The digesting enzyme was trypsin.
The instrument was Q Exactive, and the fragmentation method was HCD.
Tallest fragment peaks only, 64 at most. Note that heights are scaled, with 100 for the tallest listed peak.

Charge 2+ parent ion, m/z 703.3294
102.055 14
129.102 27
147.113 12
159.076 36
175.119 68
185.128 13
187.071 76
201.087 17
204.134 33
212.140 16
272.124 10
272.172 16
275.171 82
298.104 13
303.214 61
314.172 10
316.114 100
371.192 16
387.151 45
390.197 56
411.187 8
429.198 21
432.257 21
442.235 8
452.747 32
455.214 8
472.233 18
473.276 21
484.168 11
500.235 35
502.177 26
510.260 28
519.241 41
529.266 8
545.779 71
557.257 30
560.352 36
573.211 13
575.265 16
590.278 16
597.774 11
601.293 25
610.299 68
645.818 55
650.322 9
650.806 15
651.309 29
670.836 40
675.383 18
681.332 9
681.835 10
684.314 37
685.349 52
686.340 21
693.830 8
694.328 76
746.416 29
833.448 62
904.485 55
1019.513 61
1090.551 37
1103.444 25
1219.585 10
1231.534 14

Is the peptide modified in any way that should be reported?
Yes, modified as follows: deamidation on N5.

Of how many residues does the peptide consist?
Length: 13 residues.

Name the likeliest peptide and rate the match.
DAEAN(+0.98)ASADKEKR
Reliability: 0.99
Not ruled out: -

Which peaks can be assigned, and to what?
102.055 [E immonium]; 159.076 [a2]; 175.119 [y1]; 187.071 [b2]; 201.087 [AE internal]; 272.124 [AEA internal]; 298.104 [b3-H2O]; 303.214 [y2]; 316.114 [b3]; 387.151 [b4]; 432.257 [y3]; 452.747 [y8++]; 484.168 [b5-H2O]; 502.177 [b5]; 510.260 [y9++]; 545.779 [y10++]; 560.352 [y4]; 573.211 [b6]; 601.293 [y11-H2O++]; 610.299 [y11++]; 645.818 [y12++]; 675.383 [y5]; 694.328 [p-H2O++]; 746.416 [y6]; 833.448 [y7]; 904.485 [y8]; 1019.513 [y9]; 1090.551 [y10]; 1103.444 [b11]; 1219.585 [y11]; 1231.534 [b12]

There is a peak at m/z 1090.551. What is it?
The m/z 1090.551 peak is y10, meaning the last 10 residues (ANASADKEKR), charge 1+.